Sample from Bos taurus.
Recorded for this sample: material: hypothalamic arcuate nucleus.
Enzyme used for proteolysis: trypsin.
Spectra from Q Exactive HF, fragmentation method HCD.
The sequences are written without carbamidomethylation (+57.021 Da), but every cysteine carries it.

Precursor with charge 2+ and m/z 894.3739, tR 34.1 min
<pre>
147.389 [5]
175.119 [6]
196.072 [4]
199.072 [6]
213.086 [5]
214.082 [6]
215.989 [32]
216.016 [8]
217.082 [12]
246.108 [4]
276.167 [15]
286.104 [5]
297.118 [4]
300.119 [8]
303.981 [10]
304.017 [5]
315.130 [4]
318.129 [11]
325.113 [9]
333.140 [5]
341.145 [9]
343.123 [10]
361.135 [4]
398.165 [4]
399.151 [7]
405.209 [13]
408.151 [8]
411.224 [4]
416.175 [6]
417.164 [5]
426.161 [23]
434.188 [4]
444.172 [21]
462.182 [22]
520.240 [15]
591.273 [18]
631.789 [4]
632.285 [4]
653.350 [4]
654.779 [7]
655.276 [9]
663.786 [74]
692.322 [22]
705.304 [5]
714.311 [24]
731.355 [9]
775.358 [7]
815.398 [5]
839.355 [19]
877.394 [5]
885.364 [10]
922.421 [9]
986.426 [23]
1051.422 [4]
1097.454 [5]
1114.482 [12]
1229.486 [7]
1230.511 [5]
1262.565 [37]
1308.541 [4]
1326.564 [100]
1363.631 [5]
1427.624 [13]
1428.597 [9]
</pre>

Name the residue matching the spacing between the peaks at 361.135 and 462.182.
A residue mass of 101.048, that of threonine (T), matches the observed gap of 101.047.

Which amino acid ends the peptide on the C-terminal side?
Arginine [R].

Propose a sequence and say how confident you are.
1. GSSETPDQFM(ox)TADETR, 0.99

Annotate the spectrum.
- y11, 1326.564
- y11++, 663.786
- y11-CH4SO, 1262.565
- y12++, 714.311
- y8, 986.426
- b5, 462.182
- y6, 692.322
- b5-H2O, 444.172
- y7, 839.355
- y5, 591.273
- y2, 276.167
- y4, 520.240
- y12, 1427.624
- y3, 405.209
- internal SE, 217.082
- y9, 1114.482
- internal SET, 318.129
- b4-H2O, 343.123
- p-H2O++, 885.364
- y8-CH4SO, 922.421
- internal PDQ, 341.145
- y11-NH3++, 655.276
- internal SET-H2O, 300.119
- y11-H2O++, 654.779
- y7-CH4SO, 775.358
- b3-H2O, 214.082
- y1, 175.119
- internal SE-H2O, 199.072
- a4, 333.140
- internal PD, 213.086
- internal TADE, 417.164
- y12-H2O++, 705.304
- y9-NH3, 1097.454
- b4, 361.135
- y11-H2O, 1308.541
- y11-CH4SO++ iso1, 632.285
- y11-CH4SO++, 631.789
- a5, 434.188

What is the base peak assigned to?
The peak at m/z 1326.564 is y11: the last 11 residues (PDQFMTADETR), charge 1+.

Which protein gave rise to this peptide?
CD44 antigen (CD44, Q29423), residues 340 to 355.